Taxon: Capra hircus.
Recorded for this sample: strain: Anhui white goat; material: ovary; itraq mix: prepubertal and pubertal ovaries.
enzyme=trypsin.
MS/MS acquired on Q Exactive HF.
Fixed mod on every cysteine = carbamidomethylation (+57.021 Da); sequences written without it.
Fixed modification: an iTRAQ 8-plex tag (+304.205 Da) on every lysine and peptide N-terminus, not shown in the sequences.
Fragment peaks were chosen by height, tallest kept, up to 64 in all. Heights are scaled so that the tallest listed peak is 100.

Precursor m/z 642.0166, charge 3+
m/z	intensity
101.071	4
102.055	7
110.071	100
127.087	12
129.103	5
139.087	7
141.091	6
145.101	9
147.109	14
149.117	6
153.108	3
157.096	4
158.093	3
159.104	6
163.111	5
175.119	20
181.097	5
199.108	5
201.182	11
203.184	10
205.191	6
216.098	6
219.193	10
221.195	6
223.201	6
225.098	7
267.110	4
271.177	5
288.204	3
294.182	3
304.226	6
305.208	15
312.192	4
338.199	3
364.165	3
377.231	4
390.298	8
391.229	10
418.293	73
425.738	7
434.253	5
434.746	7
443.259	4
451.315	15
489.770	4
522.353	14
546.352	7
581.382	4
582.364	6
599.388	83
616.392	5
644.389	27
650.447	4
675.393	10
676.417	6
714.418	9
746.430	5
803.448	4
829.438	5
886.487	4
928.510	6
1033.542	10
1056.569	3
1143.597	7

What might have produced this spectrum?
LPEHSQVDDPTLLR (99%)

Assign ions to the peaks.
imm Q 101.071, imm E 102.055, imm H 110.071, y1-17 158.093, y1 175.119, int. PT-18 181.097, int. PT 199.108, int. SQ 216.098, int. HS 225.098, int. EH 267.110, y2-17 271.177, y2 288.204, int. PTL-18 294.182, int. PTL 312.192, a1 390.298, b4(2+) 391.229, b1 418.293, b5-18(2+) 425.738, b5(2+) 434.746, b6-18(2+) 489.770, y5-18 581.382, y5-17 582.364, y5 599.388, a3 616.392, b3 644.389, y6 714.418, y7 829.438, y8 928.510, y9 1056.569, y10 1143.597